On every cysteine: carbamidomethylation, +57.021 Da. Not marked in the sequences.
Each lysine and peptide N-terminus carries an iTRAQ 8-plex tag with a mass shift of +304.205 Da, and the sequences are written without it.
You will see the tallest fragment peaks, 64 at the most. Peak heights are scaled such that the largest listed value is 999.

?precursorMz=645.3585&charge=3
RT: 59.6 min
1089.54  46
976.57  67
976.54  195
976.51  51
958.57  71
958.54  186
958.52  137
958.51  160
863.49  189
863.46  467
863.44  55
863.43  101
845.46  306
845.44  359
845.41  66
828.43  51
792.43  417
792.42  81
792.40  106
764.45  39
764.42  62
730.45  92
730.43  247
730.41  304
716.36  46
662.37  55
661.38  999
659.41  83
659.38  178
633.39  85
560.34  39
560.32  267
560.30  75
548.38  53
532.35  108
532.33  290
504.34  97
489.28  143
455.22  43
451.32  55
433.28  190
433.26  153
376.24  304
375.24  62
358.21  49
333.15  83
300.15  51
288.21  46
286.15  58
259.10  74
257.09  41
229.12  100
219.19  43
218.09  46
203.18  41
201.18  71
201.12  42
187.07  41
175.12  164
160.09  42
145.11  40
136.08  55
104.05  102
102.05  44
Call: AGVEMAIIDAVANSIR
Match confidence: near certain, 99%
Mods: only the fixed ones | Calculated monoisotopic mass: 1933.0610 Da | Explained intensity: 56% | Bonds covered: 15 of 15 | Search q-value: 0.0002 | Observed mass: 1933.054 Da
Peak annotations: 175.12: y1, 288.21: y2, 375.24: y3, 489.28: y4, 560.32: y5, 659.38: y6, 730.41: y7, 845.44: y8, 958.52: y9, 376.24: b1, 433.28: b2, 532.33: b3, 661.38: b4, 792.42: b5, 863.46: b6, 976.54: b7, 358.21: y3-NH3, 828.43: y8-NH3, 504.34: a3, 764.42: a5, 201.12: internal SI, 300.15: internal IDA, 102.05: immonium E, 104.05: immonium M

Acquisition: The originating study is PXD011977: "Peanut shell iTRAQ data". The sample comes from Arachis hypogaea. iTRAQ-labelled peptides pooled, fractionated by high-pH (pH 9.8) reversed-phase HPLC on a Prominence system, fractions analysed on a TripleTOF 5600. Sample details: run type: fraction series; material: shell; extract: high-pH reversed-phase peptide fraction; itraq channels: mixed treatment conditions. Proteins were cut into peptides with trypsin. Instrument | TripleTOF 5600.